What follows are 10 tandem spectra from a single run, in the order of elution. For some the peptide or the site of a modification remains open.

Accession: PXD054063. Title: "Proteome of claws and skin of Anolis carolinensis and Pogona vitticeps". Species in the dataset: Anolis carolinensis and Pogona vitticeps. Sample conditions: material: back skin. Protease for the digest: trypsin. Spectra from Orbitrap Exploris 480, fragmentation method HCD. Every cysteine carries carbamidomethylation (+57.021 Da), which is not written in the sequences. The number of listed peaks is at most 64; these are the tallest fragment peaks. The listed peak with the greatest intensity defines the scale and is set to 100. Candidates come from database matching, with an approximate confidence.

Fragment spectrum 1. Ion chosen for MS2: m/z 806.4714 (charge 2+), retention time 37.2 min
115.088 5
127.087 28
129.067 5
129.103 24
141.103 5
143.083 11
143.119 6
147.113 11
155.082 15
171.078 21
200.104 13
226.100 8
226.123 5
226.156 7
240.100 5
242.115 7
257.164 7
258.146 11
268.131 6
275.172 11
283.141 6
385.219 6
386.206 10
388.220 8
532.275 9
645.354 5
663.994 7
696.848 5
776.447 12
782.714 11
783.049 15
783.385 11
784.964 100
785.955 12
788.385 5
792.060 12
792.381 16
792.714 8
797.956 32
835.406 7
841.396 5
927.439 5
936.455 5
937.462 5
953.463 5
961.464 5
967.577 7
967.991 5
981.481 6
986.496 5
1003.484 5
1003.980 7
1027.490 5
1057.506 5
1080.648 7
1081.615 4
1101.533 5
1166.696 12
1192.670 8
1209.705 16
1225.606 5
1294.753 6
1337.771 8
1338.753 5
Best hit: AQVVREK[Carbamyl]LLEQQK
Estimated probability: 0.85
Precursor mass error: +11.1 ppm
Stretches of unproven order: A1-Q2, V3-L8
What each peak is:
147.113,y1
275.172,y2
532.275,y4
645.354,y5
200.104,b2
967.577,b8
1080.648,b9
1209.705,b10
1337.771,b11
129.103,y1-H2O
257.164,y2-H2O
258.146,y2-NH3
385.219,y3-H2O
386.206,y3-NH3
1192.670,b10-NH3
797.956,p-NH3++

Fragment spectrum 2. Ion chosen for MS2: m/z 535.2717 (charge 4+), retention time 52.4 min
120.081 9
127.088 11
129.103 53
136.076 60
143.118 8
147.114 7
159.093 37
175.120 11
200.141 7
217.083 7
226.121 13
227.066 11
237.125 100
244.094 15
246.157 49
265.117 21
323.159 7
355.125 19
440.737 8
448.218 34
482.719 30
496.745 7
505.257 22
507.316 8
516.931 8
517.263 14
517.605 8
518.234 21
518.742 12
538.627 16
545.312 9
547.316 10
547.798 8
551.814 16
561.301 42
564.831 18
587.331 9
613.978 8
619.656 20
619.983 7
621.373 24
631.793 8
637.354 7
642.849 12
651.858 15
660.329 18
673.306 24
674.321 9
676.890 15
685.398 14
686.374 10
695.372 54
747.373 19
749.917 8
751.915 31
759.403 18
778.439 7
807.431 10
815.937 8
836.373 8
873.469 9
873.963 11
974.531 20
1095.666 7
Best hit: TYRDHYQALNKWISDAR via the M+1 peak
Estimated probability: 0.98
Stretches of unproven order: T1-Y2, R3-H5, L9-N10, S14-D15
What each peak is:
175.120,y1
246.157,y2
448.218,y4
561.301,y5
747.373,y6
551.814,y9++
587.331,y10++
265.117,b2
673.306,b5
836.373,b6
482.719,b7++
518.234,b8++
631.793,b10++
642.849,y11-NH3++
237.125,a2
136.076,imm Y
159.093,imm W

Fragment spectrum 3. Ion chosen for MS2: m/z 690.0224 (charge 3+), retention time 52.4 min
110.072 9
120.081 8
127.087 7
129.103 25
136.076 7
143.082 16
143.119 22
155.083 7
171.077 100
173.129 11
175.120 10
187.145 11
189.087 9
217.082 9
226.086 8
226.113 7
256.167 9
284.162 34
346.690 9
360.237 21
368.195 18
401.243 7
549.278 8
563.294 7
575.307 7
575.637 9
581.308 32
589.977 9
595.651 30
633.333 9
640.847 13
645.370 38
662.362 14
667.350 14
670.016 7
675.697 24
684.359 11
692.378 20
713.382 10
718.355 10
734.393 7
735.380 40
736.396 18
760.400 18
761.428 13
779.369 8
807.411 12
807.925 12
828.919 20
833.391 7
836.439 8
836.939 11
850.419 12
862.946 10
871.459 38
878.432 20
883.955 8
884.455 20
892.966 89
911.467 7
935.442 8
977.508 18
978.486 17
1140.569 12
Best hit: TDPSQHLVVIQDPEYK[Carbamyl]R
Estimated probability: 0.40
What each peak is:
175.120,y1
735.380,y5
368.195,y5++
850.419,y6
217.082,b2
779.369,b7
878.432,b8
977.508,b9
667.350,b12++
718.355,y5-NH3
833.391,y6-NH3
189.087,a2
110.072,imm H
136.076,imm Y

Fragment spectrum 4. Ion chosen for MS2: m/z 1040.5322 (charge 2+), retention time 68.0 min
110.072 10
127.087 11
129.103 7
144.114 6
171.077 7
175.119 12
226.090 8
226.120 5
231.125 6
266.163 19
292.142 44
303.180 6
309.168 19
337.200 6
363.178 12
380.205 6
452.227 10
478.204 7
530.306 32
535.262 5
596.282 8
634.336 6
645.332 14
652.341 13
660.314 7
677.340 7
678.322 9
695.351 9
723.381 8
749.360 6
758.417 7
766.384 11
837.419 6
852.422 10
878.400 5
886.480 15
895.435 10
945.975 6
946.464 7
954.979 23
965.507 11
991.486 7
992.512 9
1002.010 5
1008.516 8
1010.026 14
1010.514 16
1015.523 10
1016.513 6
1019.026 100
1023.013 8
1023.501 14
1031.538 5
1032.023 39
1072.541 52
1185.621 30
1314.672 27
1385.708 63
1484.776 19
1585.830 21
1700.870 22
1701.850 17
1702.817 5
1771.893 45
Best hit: [Carbamyl]-KHADTVAELGEQIDNLQR
Estimated probability: 0.85
Alternatives: K[Carbamyl]HADTVAELGEQIDNLQR (0.05)
Precursor mass error: +7.4 ppm
Stretches of unproven order: N15-L16
What each peak is (top candidate):
175.119,y1
303.180,y2
530.306,y4
645.332,y5
758.417,y6
886.480,y7
1015.523,y8
1072.541,y9
1185.621,y10
1314.672,y11
1385.708,y12
1484.776,y13
1585.830,y14
1700.870,y15
1771.893,y16
954.979,y17++
309.168,b2
380.205,b3
596.282,b5
695.351,b6
766.384,b7
895.435,b8
1008.516,b9
945.975,y17-H2O++
946.464,y17-NH3++
292.142,b2-NH3
363.178,b3-NH3
478.204,b4-NH3
677.340,b6-H2O
678.322,b6-NH3
749.360,b7-NH3
878.400,b8-NH3
991.486,b9-NH3
144.114,a1
1031.538,p-H2O++
1032.023,p-NH3++
110.072,imm H

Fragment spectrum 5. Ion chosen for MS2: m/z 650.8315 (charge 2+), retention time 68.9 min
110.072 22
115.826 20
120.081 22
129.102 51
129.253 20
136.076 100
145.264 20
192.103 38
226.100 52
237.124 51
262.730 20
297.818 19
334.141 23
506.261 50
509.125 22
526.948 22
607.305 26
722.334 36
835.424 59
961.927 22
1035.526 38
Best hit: YTSILDTPDFK via the M+1 peak
Estimated probability: 0.99
Stretches of unproven order: Y1-T2, S3-I4, P8-K11
What each peak is:
506.261,y4
607.305,y5
722.334,y6
835.424,y7
1035.526,y9
129.102,y1-H2O
334.141,b3-H2O
237.124,a2
120.081,imm F
136.076,imm Y

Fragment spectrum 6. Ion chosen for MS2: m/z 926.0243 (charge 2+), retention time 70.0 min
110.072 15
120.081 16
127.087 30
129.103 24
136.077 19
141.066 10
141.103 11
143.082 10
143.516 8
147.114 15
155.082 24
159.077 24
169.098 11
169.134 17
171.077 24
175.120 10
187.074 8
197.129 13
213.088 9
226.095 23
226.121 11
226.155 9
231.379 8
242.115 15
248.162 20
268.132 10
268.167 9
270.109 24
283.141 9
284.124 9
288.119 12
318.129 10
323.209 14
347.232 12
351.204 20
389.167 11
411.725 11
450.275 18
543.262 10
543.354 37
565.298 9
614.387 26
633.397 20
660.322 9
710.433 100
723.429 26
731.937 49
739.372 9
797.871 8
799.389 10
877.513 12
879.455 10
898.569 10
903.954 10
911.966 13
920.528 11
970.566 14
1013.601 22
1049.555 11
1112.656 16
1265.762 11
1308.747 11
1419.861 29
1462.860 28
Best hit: ASETPGPVVDLK[Carbamyl]APVVTK
Estimated probability: 0.90
Precursor mass error: +10.3 ppm
Stretches of unproven order: A1-S2, P5-V8, L11-K12, P14-V15
What each peak is:
147.114,y1
248.162,y2
347.232,y3
543.354,y5
614.387,y6
898.569,y8
1013.601,y9
1112.656,y10
1462.860,y14
731.937,y14++
159.077,b2
288.119,b3
389.167,b4
739.372,b8
129.103,y1-H2O
723.429,y14-NH3++
141.066,b2-H2O
270.109,b3-H2O
268.167,internal APV
318.129,internal SET
351.204,internal PGPV
450.275,internal PGPVV
565.298,internal PGPVVD

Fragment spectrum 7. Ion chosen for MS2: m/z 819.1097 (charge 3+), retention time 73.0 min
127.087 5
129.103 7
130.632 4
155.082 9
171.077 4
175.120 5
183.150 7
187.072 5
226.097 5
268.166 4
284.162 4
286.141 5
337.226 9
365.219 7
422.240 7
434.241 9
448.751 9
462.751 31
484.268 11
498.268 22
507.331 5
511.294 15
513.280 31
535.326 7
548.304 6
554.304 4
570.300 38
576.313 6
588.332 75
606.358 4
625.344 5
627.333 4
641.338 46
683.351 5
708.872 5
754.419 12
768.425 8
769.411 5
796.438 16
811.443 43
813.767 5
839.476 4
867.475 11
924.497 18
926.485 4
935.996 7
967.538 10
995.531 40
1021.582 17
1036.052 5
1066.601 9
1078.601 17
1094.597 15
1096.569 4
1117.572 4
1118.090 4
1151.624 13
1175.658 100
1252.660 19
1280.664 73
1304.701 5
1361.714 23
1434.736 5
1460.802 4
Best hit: GERGLP[Oxidation]GIAGAVGEPGPLGIAGPP[Oxidation]GAR
Estimated probability: 0.65
What each peak is:
175.120,y1
570.300,y6
641.338,y7
754.419,y8
811.443,y9
1021.582,y11
511.294,y11++
1078.601,y12
1175.658,y13
588.332,y13++
1304.701,y14
1361.714,y15
1460.802,y16
187.072,b2
513.280,b5
683.351,b7
796.438,b8
867.475,b9
434.241,b9++
924.497,b10
462.751,b10++
995.531,b11
498.268,b11++
1094.597,b12
1151.624,b13
576.313,b13++
1280.664,b14
1434.736,b16
708.872,b16-H2O++
1096.569,b25-H2O++
839.476,a9
967.538,a11
1066.601,a12
1252.660,a14
127.087,internal PG-CO
155.082,internal PG
171.077,internal P[Oxidation]G
268.166,internal GPL
284.162,internal GLP[Oxidation]
286.141,internal VGE
365.219,internal PGPL
422.240,internal PGPLG
535.326,internal PGPLGI

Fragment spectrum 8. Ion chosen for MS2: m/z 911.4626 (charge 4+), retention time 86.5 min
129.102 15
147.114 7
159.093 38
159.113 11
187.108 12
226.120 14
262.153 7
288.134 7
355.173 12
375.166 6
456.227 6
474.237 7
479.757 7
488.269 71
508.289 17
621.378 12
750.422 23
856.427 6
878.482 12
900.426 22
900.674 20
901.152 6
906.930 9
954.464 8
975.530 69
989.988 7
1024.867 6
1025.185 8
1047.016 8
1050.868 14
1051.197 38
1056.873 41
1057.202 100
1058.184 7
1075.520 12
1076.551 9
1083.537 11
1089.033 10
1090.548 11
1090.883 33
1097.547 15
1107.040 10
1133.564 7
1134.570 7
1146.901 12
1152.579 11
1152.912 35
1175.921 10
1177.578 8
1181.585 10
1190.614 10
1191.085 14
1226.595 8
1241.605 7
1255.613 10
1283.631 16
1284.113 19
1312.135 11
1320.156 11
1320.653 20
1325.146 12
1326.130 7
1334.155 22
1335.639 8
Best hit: VSWTPPAESVDRYRIEYYPAAGGTPQELFVSR via the M+1 peak
Estimated probability: 0.90
Stretches of unproven order: P5-Y18, P19-A20, F29-V30, S31-R32
What each peak is:
262.153,y2
508.289,y4
621.378,y5
750.422,y6
878.482,y7
975.530,y8
488.269,y8++
1190.614,y11
1056.873,y28+++
1090.548,y29+++
1152.579,y30+++
1181.585,y31+++
187.108,b2
474.237,b4
1107.040,b18++
1191.085,b20++
1226.595,b21++
1283.631,b23++
1334.155,b24++
479.757,y8-NH3++
355.173,b3-H2O
456.227,b4-H2O
1325.146,b24-H2O++
159.113,a2
226.120,internal PQ
288.134,internal WT
375.166,internal SWT
159.093,imm W
1057.202,y28+++ 13C
1090.883,y29+++ 13C
1152.912,y30+++ 13C

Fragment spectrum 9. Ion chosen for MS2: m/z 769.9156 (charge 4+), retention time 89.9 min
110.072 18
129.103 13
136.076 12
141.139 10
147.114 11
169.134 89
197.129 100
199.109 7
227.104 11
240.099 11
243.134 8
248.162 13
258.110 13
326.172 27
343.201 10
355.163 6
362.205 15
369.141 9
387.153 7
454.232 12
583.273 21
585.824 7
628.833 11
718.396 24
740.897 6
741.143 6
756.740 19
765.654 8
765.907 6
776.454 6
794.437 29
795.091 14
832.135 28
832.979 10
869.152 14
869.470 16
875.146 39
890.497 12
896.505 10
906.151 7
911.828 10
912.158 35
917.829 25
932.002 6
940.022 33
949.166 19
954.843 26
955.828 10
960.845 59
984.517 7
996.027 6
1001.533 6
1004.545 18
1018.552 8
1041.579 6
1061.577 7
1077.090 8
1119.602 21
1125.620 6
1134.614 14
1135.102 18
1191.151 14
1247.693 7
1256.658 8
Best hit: [Delta:H(2)C(2)]-VAEQELLDASERVQLLHTQNTSLINTK
Estimated probability: 0.85
Precursor mass error: +4.3 ppm
Stretches of unproven order: S10-L16, T21-I24
What each peak is:
147.114,y1
248.162,y2
362.205,y3
776.454,y7
890.497,y8
1018.552,y9
1119.602,y10
1256.658,y11
628.833,y11++
1041.579,y18++
1077.090,y19++
718.396,y19+++
1134.614,y20++
756.740,y20+++
1191.151,y21++
794.437,y21+++
1247.693,y22++
832.135,y22+++
875.146,y23+++
917.829,y24+++
960.845,y25+++
984.517,y26+++
197.129,b2
326.172,b3
454.232,b4
583.273,b5
129.103,y1-H2O
1001.533,y9-NH3
169.134,a2
765.654,p-NH3++++
240.099,internal EQ-H2O
243.134,internal EL
258.110,internal EQ
369.141,internal EQE-H2O
387.153,internal EQE
110.072,imm H
765.907,p-NH3++++ 13C

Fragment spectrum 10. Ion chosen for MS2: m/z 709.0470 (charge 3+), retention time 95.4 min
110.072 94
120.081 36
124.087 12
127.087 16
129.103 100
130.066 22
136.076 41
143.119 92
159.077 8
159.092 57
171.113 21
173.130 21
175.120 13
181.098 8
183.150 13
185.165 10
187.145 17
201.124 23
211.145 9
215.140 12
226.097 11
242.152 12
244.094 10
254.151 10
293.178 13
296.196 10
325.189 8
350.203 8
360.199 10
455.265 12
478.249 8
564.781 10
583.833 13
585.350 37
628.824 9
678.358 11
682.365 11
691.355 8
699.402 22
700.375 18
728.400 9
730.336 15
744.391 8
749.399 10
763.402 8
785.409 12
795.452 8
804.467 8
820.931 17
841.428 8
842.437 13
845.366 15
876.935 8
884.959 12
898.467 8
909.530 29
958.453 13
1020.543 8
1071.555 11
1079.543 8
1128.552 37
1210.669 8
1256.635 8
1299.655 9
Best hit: unassigned